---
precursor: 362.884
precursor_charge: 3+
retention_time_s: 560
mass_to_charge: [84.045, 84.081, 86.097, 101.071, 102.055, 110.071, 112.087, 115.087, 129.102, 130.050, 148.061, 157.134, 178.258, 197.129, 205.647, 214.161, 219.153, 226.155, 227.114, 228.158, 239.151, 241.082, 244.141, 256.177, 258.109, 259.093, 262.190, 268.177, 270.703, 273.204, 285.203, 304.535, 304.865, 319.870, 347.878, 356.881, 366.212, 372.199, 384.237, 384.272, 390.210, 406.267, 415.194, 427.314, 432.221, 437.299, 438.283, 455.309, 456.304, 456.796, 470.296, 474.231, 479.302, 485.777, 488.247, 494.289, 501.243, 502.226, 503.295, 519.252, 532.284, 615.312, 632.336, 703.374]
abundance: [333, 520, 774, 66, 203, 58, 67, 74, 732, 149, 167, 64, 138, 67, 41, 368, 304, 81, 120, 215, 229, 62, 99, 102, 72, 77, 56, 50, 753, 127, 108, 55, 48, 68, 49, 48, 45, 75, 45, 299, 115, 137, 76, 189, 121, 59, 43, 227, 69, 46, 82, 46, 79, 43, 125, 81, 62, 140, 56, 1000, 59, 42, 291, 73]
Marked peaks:
- 148.061: y1
- 432.221: y3
- 519.252: y4
- 632.336: y5
- 703.374: y6
- 494.289: y8++
- 256.177: b2
- 384.272: b3
- 455.309: b4
- 228.158: b4++
- 406.267: b7++
- 470.296: b8++
- 130.050: y1-H2O
- 258.109: y2-H2O
- 259.093: y2-NH3
- 415.194: y3-NH3
- 501.243: y4-H2O
- 502.226: y4-NH3
- 615.312: y5-NH3
- 485.777: y8-NH3++
- 239.151: b2-NH3
- 437.299: b4-H2O
- 438.283: b4-NH3
- 219.153: b4-H2O++
- 427.314: a4
- 356.881: precursor-H2O+++
- 244.141: SR internal
- 285.203: RK internal
- 372.199: SRQ internal
- 84.045: Imm-E-H2O
- 84.081: Imm-K-NH3
- 86.097: Imm-L/I
- 101.071: Imm-Q
- 102.055: Imm-E
- 112.087: Imm-R-NH3
Leading candidate: VRKALSRQE
Probability correct: 0.99
Chemical formula: C45H83N17O14
Monoisotopic mass: 1085.6305 Da
Bond coverage: 8 of 8
Protein match: Heterogeneous nuclear ribonucleoproteins A2/B1 (HNRNPA2B1, P22626)
Organism: Homo sapiens
Measured neutral mass: 1085.630 Da

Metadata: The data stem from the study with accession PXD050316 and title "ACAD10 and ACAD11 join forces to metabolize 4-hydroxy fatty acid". Sample species: Homo sapiens. Experimental condition: material: cell lysate affinity pull-down; extract: anti-HA pull-down. Protease for the digest: Glu-C. The spectra come from Orbitrap Fusion Lumos, and fragmentation was by HCD.